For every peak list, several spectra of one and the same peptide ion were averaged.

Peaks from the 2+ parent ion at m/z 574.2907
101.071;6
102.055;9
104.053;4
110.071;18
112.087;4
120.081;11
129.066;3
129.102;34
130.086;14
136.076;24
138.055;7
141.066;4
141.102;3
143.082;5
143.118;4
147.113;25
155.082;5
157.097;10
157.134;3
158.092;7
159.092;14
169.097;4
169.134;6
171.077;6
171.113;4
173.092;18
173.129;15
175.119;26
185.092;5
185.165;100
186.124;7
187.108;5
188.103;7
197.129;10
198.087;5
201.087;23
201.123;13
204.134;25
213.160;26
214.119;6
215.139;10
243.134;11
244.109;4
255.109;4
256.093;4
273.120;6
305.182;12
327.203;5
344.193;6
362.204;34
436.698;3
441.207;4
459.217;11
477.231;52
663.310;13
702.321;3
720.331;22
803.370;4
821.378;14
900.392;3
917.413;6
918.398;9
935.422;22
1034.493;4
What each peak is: {"147.11": "y1", "204.13": "y2", "305.18": "y3", "362.20": "y4", "477.23": "y5", "663.31": "y6", "720.33": "y7", "821.38": "y8", "935.42": "y9", "1034.49": "y10", "213.16": "b2", "327.20": "b3", "129.10": "y1-H2O", "130.09": "y1-NH3", "186.12": "y2-H2O", "187.11": "y2-NH3", "344.19": "y4-H2O", "459.22": "y5-H2O", "702.32": "y7-H2O", "803.37": "y8-H2O", "917.41": "y9-H2O", "918.40": "y9-NH3", "185.17": "a2", "214.12": "internal-VN", "244.11": "internal-GW", "255.11": "internal-NTG-H2O", "273.12": "internal-NTG", "159.09": "W immonium"}
Suggested sequence: LVNTGWN[Deamidated]GTGK
Estimated confidence: firm
Theoretical neutral mass: 1146.5669 Da | Intensity explained: 62% | Bond coverage: 10 of 10 | Source protein: Phosphoenolpyruvate carboxykinase (ATP) (pckA, P22259) | Species: Escherichia coli | Order not fixed by the main ion series: none

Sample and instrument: This one is from Escherichia coli. Fragmentation used: HCD.